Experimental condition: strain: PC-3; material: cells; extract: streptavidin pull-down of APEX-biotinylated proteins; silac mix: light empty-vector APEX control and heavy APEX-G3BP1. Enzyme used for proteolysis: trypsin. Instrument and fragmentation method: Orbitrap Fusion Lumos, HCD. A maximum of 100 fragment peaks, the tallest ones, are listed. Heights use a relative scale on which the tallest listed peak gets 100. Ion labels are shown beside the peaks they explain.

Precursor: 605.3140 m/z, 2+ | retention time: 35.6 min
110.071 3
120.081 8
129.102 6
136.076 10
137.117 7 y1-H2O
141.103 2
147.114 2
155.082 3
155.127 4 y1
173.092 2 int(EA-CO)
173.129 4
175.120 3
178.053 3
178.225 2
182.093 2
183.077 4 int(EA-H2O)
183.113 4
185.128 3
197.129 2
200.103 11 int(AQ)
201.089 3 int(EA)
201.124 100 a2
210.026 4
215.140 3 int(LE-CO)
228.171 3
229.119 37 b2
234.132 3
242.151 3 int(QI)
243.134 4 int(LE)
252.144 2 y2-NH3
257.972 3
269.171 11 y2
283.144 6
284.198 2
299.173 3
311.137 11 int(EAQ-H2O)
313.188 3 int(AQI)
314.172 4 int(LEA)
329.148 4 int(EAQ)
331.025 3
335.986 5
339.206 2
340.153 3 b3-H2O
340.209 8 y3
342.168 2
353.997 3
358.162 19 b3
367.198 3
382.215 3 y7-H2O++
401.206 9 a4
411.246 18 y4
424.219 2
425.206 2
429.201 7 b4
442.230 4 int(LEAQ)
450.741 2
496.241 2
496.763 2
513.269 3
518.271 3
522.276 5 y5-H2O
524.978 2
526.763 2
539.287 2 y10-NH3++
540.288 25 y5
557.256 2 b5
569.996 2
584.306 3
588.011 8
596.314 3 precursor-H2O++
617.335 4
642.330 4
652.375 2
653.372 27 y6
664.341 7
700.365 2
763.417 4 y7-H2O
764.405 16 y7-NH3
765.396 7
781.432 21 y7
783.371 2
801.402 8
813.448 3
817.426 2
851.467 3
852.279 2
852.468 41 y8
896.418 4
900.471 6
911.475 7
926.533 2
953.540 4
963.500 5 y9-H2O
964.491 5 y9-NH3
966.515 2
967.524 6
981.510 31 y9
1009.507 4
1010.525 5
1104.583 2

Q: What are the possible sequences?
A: DLEAQIEAANK[Label:13C(6)15N(2)]
Certainty: high
Next best: none in contention

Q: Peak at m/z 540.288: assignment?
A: mz=540.288; ion=y5; description=the last 5 residues (EAANK), charge 1+

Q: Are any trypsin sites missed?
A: There are none.

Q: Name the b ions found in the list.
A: b2, b3, b4 and b5.

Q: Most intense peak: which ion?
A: The ion a2 accounts for m/z 201.124: the first 2 residues (DL), charge 1+, minus CO.